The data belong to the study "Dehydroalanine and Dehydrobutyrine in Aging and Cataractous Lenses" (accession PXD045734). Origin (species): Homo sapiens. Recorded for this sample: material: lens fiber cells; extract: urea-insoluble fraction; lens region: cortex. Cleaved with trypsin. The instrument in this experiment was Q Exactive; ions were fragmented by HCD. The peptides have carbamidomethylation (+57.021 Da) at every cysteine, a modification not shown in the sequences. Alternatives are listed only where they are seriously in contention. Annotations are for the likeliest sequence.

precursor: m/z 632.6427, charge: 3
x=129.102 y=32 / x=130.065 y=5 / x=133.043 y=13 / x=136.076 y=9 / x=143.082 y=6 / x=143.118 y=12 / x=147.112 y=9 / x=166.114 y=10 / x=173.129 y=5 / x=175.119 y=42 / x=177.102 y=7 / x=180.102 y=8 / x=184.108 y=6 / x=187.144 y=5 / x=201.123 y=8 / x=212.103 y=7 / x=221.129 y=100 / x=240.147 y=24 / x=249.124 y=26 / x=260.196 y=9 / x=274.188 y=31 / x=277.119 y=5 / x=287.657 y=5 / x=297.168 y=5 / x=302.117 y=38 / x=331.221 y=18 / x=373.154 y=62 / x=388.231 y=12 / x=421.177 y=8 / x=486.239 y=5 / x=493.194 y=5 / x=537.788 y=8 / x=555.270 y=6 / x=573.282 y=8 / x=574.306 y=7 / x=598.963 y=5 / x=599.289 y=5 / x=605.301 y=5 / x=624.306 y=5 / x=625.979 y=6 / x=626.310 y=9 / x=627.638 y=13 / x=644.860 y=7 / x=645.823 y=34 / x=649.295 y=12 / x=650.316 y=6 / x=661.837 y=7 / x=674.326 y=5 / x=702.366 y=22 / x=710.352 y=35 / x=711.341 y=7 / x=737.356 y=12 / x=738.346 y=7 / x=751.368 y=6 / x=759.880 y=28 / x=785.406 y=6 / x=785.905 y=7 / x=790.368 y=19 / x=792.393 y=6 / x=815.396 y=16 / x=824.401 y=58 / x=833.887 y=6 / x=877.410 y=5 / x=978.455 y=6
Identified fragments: 175.119 = y(1)+ +R | 331.221 = y(2)+ +R | 166.114 = y(2)++ | 574.306 = y(4)+ +QD | 287.657 = y(4)++ | 537.788 = y(9)++ | 645.823 = y(11)++ +SE | 702.366 = y(12)++ +I | 759.880 = y(13)++ +D | 824.401 = y(14)++ +E | 598.963 = y(15)+++ +F | 249.124 = b(2)+ +TF | 493.194 = b(4)+ +ED | 751.368 = y(13)-NH3++ | 815.396 = y(14)-H2O++ | 221.129 = a(2)+ | 173.129 = int IS-CO | 201.123 = int IS | 277.119 = int FE
Assignment: TFEDISEKGSLDQDRR
P(correct): 99%
Not ruled out: -
Mods: none | Chemical formula: C78H126N24O31 | Theoretical neutral mass: 1894.9021 Da | Share of listed intensity explained: 44% | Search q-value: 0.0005 | Protein: Glutathione synthetase (GSS, P48637) | Protein's organism: Homo sapiens